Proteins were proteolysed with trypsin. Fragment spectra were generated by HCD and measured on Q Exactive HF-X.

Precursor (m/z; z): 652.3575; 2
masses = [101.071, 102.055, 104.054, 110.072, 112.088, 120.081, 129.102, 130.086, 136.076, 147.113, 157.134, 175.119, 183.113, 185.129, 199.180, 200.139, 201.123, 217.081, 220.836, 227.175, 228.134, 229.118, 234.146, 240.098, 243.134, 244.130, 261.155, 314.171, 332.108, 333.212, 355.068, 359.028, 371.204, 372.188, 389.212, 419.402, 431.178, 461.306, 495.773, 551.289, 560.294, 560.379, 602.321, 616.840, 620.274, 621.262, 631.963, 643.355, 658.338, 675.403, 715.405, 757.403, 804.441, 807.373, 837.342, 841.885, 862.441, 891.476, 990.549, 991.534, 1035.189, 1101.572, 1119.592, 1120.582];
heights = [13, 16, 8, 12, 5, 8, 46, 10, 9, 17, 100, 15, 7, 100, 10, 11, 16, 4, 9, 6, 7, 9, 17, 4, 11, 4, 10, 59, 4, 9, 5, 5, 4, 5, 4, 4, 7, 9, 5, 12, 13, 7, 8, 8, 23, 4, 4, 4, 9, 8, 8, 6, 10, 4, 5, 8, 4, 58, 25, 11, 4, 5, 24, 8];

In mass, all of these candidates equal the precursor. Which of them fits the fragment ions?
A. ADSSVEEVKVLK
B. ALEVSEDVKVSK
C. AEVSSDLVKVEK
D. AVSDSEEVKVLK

Answer: B

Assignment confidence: secure, 99%
Assignments: 102.055 (imm(E)) | 129.102 (y1-H2O) | 130.086 (y1-NH3) | 147.113 (y1) | 157.134 (a2) | 185.129 (b2) | 201.123 (int(EV-CO)) | 217.081 (int(SE)) | 229.118 (int(EV)) | 234.146 (y2) | 243.134 (int(LE)) | 314.171 (b3) | 332.108 (int(SED)) | 333.212 (y3) | 431.178 (int(VSED)) | 461.306 (y4) | 495.773 (y9++) | 551.289 (y10-H2O++) | 560.294 (y10++) | 560.379 (y5) | 616.840 (y11++) | 643.355 (parent-H2O++) | 675.403 (y6) | 804.441 (y7) | 891.476 (y8) | 990.549 (y9) | 1101.572 (y10-H2O) | 1119.592 (y10)
Likely also present: M[Oxidation]SMKEVDEQM[Oxidation]LNVQNK (3+), giving 261.155 (y2) | 389.212 (y3) | 602.321 (y5) | 715.405 (y6) | 837.342 (b7) | 862.441 (y7)